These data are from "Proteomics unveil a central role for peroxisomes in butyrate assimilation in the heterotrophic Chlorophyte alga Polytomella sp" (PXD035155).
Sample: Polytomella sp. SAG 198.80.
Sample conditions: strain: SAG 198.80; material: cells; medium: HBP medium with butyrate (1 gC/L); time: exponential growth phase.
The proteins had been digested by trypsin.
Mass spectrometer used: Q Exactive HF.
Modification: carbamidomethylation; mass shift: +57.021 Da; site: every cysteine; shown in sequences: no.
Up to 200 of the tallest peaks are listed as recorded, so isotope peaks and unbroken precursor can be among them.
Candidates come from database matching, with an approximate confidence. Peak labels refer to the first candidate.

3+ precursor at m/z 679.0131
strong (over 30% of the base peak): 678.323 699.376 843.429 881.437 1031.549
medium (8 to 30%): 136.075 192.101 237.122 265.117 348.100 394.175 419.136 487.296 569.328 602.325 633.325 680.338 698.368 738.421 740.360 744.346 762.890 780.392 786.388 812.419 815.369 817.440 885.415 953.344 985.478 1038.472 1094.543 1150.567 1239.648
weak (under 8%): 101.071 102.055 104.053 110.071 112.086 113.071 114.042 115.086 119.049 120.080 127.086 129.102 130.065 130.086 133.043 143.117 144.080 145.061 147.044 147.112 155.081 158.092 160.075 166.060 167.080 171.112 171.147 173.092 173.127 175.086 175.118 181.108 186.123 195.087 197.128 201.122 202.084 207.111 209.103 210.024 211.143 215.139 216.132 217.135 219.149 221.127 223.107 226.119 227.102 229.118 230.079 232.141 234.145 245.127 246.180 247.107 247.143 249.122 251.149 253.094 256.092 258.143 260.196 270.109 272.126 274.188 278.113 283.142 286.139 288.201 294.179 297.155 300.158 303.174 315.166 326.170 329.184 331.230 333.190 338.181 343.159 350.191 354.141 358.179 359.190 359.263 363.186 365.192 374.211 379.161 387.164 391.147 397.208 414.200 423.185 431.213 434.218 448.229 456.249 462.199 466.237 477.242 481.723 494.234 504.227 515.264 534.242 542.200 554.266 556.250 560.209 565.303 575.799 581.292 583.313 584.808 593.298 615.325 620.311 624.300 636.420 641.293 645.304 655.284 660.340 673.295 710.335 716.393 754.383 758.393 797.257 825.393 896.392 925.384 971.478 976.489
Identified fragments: 147.112 -> y1 +K | 246.180 -> y2 +V | 359.263 -> y3 +L | 1031.549 -> y9 | 584.808 -> y10^2 +H | 1239.648 -> y11 +A | 698.368 -> y13^2 +GV | 762.890 -> y14^2 +E | 812.419 -> y15^2 +V | 265.117 -> b2 +YT | 129.102 -> y1-H2O | 130.086 -> y1-NH3 | 716.393 -> y6-NH3 | 575.799 -> y10-H2O^2 | 754.383 -> y14-NH3^2 | 247.107 -> b2-H2O | 394.175 -> b3-H2O | 237.122 -> a2 | 286.139 -> internal VEG | 365.192 -> internal GVAH | 462.199 -> internal SCTI | 560.209 -> internal PNSCT | 673.295 -> internal PNSCTI | 102.055 -> Imm-E | 110.071 -> Imm-H | 120.080 -> Imm-F | 133.043 -> Imm-C(cam) | 136.075 -> Imm-Y
Possible sequences:
* YTFVEGVAHPNSCTILVK, 0.99
Mods: only the fixed ones | Elemental formula: C92H143N23O27S | Calculated mass: 2034.0244 Da | Precursor error: -3.4 ppm | Cleavages seen: 10 of 17 | Protein: T-complex protein 1 subunit zeta (PPAR00522_LOCUS15288, A0A7S0VF85) | Position in protein: 362-379 | Neutral mass: 2034.017 Da | Residues whose order the peaks leave open: Y1-T2, G6-V7, P10-I15